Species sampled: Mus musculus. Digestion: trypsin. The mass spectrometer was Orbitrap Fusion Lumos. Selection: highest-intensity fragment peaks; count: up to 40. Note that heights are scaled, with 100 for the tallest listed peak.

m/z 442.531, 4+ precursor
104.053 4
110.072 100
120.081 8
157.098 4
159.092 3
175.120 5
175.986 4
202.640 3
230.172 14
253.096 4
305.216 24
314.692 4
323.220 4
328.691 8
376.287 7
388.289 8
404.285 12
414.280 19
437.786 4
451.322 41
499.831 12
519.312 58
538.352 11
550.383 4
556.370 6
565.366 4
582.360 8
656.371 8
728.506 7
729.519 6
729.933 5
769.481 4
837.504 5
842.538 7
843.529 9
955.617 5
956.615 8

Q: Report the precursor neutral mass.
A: Computed: 1766.095 Da. Method: (m/z − 1.00728) × 4.

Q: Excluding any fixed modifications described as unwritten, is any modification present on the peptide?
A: Yep: a TMTpro tag on the N-terminus, a TMTpro tag on K6 and a TMTpro tag on K7.

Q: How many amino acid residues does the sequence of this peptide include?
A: Number of residues: 7.

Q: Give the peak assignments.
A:
- imm. H, 110.072
- DH internal, 253.096
- whole tag, 305.216
- b3++, 328.691
- a1, 376.287
- b1, 404.285
- y1, 451.322
- y3++, 499.831
- b2, 519.312
- y4++, 556.370
- b3, 656.371

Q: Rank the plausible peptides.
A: (tmtpro)-VDHLDK(tmtpro)K(tmtpro)
Reliability: very high

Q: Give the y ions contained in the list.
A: y1, y3 and y4.

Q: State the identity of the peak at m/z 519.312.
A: The ion b2 gives the peak at m/z 519.312; it corresponds to the first 2 residues (VD), charge 1+.

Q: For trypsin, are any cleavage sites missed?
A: The number of missed sites is 1: after K6.